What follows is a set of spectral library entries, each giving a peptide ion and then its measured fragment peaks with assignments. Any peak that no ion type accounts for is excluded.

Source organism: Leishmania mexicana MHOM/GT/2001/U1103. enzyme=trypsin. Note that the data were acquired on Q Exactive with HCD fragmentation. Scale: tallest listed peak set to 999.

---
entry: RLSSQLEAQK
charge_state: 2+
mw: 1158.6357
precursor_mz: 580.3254
masses: [200.103,257.161,258.144,346.209,444.256,544.318,571.810,572.314,657.405,685.399,786.448,797.417,814.441,857.483,885.475,985.542,1013.539]
heights: [92,132,256,130,75,87,104,699,313,394,399,110,999,364,485,256,191]
ann: ["AQ internal","y2-H2O+","y2-NH3+","y3+","b4+","a5+","precursor-NH3++","b5+","a6+","b6+","a7+","b7-NH3+","b7+","a8+","b8+","a9+","b9+"]
Chance of being right: 0.99

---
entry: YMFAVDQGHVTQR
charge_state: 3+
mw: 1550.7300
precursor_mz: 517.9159
masses: [191.118,195.089,219.113,244.092,251.121,267.116,279.116,286.142,295.112,303.178,323.144,404.224,404.707,438.171,470.735,503.294,555.784,640.353,697.375,807.419,808.405,825.433,923.435,940.458,1039.528,1110.570]
heights: [158,43,999,31,99,348,58,34,69,42,30,206,54,39,43,202,33,108,285,27,111,232,41,320,115,40]
ann: ["FA-CO internal","GH internal","FA internal","DQ internal","MF-CO internal","a2+","MF internal","AVD internal","b2+","y2+","QGH internal","y3+","y7-NH3++","DQGH internal","y8++","y4+","y10++","y5+","y6+","y7-H2O+","y7-NH3+","y7+","y8-NH3+","y8+","y9+","y10+"]
Chance of being right: 0.99